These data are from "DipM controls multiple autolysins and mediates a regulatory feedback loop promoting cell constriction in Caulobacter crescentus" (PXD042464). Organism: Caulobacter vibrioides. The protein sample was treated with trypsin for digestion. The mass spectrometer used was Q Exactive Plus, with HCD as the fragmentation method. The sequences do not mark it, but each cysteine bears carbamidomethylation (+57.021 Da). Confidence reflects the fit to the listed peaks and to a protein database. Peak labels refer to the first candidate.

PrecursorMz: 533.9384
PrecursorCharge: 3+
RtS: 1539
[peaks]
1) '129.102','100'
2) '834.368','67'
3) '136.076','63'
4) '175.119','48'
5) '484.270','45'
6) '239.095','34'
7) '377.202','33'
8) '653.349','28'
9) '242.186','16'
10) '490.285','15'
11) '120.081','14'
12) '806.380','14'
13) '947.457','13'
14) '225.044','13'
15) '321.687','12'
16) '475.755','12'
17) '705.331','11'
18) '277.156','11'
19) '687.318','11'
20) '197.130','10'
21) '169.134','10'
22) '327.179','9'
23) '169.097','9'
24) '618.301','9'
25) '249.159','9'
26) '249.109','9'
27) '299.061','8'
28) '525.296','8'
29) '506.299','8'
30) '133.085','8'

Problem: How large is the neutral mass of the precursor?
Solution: Using (m/z − 1.00728) × 3, the mass is 1598.793 Da.

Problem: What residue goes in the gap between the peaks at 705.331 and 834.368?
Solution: The spacing comes out at 129.037. That corresponds to glutamate (E), residue mass 129.043.

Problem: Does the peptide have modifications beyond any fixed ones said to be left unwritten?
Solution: Negative.

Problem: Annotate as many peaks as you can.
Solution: immonium F at 120.081, immonium Y at 136.076, internal LK at 242.186, y2 at 249.109, internal IY-CO at 249.159, internal IY at 277.156, y5 2+ at 327.179, y3 at 377.202, y4 at 490.285, internal YLKT at 506.299, b5 at 618.301, y5 at 653.349, b6-H2O at 687.318, b6 at 705.331, a7 at 806.380, b7 at 834.368, b8 at 947.457

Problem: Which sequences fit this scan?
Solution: FREQGSEIYLKTE
Estimated confidence: 99%
Other possibilities: none

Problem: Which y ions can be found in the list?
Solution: y2, y3, y4 and y5.